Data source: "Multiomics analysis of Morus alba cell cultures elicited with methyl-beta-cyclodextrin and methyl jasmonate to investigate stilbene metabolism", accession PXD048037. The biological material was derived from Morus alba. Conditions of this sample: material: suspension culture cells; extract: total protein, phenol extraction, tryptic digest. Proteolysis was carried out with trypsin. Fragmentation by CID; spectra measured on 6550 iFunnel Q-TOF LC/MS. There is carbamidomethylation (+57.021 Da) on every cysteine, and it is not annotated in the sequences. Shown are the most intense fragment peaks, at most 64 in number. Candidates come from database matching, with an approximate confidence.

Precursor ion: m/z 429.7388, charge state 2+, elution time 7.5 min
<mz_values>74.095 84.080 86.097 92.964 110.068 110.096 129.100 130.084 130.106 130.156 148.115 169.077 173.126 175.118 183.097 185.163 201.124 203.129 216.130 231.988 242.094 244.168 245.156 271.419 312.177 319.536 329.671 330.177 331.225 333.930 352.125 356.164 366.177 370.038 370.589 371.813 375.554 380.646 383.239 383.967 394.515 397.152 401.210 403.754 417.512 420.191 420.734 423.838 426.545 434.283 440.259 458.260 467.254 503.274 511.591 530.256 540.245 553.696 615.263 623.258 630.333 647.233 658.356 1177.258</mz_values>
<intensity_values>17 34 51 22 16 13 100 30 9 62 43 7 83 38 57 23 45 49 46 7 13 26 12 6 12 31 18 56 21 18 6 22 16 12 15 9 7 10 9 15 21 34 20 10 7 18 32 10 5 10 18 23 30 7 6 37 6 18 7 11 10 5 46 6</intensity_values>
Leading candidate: SLKEPER
ID confidence: very likely
Mods: none | Formula: C36H63N11O13 | Precursor error: +2.8 ppm | Share of listed intensity explained: 28% | Bonds covered: 4 of 6 | Neutral mass: 857.463 Da
Fragment ions:
ion	m/z
imm(K-NH3)	84.08
imm(L/I)	86.10
a2+	173.13
y1+	175.12
b2+	201.12
y3+	401.21
prec-H2O++	420.73
b4+	458.26
y4+	530.26
y5+	658.36